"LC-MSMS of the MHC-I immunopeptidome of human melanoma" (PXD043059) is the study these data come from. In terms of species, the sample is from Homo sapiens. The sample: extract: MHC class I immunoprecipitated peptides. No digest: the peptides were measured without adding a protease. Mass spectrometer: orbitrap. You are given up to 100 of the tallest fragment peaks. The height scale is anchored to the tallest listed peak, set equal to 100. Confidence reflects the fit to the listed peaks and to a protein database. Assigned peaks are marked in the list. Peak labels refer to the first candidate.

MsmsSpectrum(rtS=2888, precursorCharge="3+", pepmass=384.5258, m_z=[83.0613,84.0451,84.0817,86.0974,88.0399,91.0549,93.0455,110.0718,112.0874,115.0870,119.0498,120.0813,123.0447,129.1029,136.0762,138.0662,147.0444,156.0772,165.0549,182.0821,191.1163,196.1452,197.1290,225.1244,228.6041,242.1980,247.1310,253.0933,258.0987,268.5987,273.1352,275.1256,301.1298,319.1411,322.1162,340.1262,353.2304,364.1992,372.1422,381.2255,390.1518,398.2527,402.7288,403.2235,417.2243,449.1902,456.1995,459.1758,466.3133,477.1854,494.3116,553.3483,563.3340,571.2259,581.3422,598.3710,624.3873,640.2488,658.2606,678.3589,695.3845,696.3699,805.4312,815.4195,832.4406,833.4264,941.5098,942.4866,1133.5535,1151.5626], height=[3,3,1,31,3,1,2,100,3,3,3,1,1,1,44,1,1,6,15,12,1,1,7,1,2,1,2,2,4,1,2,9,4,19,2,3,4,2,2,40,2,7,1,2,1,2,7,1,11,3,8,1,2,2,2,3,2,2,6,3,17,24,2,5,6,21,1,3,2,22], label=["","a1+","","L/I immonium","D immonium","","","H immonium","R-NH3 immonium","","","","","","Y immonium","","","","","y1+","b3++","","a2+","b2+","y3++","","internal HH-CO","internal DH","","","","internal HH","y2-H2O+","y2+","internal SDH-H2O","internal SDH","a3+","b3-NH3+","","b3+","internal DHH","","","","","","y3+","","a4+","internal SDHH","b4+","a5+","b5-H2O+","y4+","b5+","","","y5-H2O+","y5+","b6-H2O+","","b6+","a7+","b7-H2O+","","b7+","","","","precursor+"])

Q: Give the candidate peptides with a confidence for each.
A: [Gln->pyro-Glu]-QLRISDHHY, secure